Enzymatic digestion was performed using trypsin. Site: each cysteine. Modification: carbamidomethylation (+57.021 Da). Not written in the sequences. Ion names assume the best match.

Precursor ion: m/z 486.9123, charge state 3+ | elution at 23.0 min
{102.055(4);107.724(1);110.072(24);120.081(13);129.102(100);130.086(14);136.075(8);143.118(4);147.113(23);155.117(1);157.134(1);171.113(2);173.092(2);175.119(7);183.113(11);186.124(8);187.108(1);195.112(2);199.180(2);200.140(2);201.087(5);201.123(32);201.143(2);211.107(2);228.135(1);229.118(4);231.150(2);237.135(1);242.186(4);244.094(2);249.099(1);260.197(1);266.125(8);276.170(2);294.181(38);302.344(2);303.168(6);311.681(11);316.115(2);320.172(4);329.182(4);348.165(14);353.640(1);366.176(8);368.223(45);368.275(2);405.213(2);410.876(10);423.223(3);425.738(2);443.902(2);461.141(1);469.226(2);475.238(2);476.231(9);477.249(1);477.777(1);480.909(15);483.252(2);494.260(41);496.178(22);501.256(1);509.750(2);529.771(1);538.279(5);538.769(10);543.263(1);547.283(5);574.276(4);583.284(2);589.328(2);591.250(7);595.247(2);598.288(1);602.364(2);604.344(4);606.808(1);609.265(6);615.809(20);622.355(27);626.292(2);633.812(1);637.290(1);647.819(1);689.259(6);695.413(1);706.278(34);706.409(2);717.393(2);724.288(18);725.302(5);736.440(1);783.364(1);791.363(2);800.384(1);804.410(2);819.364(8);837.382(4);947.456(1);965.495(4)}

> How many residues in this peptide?
12 residues in total.

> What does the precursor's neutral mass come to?
It comes to 1457.715 Da, via (m/z − 1.00728) × 3.

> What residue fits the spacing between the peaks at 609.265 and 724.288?
The gap comes to 115.023. The residue that fits is aspartate (D), residue mass 115.027.

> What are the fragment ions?
147.113: y1, 294.181: y2, 423.223: y3, 494.260: y4, 622.355: y5, 311.681: y5²⁺, 368.223: y6²⁺, 425.738: y7²⁺, 965.495: y8, 483.252: y8²⁺, 547.283: y9²⁺, 615.809: y10²⁺, 410.876: y10³⁺, 229.118: b2, 366.176: b3, 609.265: b5, 724.288: b6, 837.382: b7, 583.284: b10²⁺, 129.102: y1-H2O, 130.086: y1-NH3, 276.170: y2-H2O, 405.213: y3-H2O, 604.344: y5-H2O, 303.168: y5-NH3²⁺, 538.279: y9-H2O²⁺, 538.769: y9-NH3²⁺, 606.808: y10-H2O²⁺, 211.107: b2-H2O, 348.165: b3-H2O, 476.231: b4-H2O, 591.250: b5-H2O, 706.278: b6-H2O, 353.640: b6-H2O²⁺, 819.364: b7-H2O, 947.456: b8-H2O, 509.750: b9-H2O²⁺, 574.276: b10-H2O²⁺, 102.055: a1, 201.123: a2, 480.909: parent-H2O³⁺, 173.092: internal AE-CO, 200.140: internal KA, 201.087: internal AE, 237.135: internal VH, 242.186: internal IK, 244.094: internal QD, 266.125: internal HQ, 329.182: internal KAE, 496.178: internal HQDD, 110.072: imm H, 120.081: imm F

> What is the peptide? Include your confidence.
- EVHQDDIKAEFK (0.99)